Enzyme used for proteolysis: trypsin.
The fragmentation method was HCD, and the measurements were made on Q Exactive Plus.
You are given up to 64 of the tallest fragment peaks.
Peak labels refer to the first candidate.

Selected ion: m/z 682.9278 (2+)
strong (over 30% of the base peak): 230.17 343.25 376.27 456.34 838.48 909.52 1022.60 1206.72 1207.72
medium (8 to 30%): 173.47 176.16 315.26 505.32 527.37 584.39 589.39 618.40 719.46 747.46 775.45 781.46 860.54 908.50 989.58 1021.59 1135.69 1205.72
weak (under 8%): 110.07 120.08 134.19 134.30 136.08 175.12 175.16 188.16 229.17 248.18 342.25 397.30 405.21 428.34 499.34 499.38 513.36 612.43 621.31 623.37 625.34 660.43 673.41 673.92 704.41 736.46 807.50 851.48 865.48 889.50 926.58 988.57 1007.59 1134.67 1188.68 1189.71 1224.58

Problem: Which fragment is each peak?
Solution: [(136.08, "immonium Y"), (230.17, "whole tag"), (315.26, "a1"), (343.25, "b1"), (376.27, "y1"), (405.21, "int(LAGY)"), (428.34, "a2"), (456.34, "b2"), (499.38, "a3"), (505.32, "y2"), (527.37, "b3"), (584.39, "b4"), (618.40, "y3"), (673.92, "parent-18(2+)"), (719.46, "a5"), (747.46, "b5"), (781.46, "y4"), (838.48, "y5"), (860.54, "b6"), (909.52, "y6"), (989.58, "b7"), (1022.60, "y7")]

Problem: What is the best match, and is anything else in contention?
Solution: [+229.1629]-LLAGYIEK[+229.1629]
Probability correct: 0.99
Further peaks fit a co-eluting peptide: [+229.1629]-ILGFDNVK[+229.1629], charge 2, m/z 682.42; its peaks: b3 513.36, y3 589.39, b4 660.43, y4 704.41, b5 775.45, y5 851.48, b6 889.50, y6 908.50, b7 988.57, y7 1021.59